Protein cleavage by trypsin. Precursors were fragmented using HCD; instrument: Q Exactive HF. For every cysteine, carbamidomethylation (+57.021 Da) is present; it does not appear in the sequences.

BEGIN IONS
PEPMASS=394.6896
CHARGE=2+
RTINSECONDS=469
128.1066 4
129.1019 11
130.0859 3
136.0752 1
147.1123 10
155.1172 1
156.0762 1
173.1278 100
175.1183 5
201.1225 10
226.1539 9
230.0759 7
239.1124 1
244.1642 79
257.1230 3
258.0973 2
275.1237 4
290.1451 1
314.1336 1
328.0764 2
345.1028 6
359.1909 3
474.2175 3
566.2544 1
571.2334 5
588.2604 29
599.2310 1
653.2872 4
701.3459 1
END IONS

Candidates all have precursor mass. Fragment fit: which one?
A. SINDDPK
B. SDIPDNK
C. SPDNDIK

Result: A, SINDDPK.

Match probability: 99%
Peak labels: y1-H2O 129.1019, y1-NH3 130.0859, y1 147.1123, a2 173.1278, b2 201.1225, y2-H2O 226.1539, internal-ND 230.0759, y2 244.1642, internal-NDD 345.1028, y3 359.1909, y4 474.2175, y5-NH3 571.2334, y5 588.2604, y6 701.3459